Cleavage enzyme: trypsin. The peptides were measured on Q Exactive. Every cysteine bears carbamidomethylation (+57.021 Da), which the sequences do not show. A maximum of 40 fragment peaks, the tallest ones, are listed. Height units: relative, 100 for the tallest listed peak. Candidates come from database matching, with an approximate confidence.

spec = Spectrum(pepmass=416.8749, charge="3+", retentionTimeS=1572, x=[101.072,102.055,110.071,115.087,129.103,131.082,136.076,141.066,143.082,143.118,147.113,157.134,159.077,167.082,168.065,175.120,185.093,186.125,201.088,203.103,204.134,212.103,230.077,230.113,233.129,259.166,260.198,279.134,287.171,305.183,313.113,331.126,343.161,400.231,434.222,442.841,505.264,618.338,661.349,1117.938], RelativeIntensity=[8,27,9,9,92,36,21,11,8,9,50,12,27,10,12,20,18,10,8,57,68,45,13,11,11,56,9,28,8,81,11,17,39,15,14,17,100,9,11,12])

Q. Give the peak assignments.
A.
ion	m/z
y1 +K	147.113
y2 +G	204.134
y3 +T	305.183
y4 +E	434.222
y5 +A	505.264
y6 +L	618.338
b2 +AS	159.077
b3 +A	230.113
y1-H2O	129.103
y2-H2O	186.125
y3-H2O	287.171
b2-H2O	141.066
b3-H2O	212.103
a2	131.082
AA-CO internal	115.087
AA internal	143.082
AE internal	201.088
AGSD internal	331.126
imm. E	102.055

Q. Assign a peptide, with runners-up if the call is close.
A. ASAAGSDALAETGK
ID confidence: firm
Competing matches: -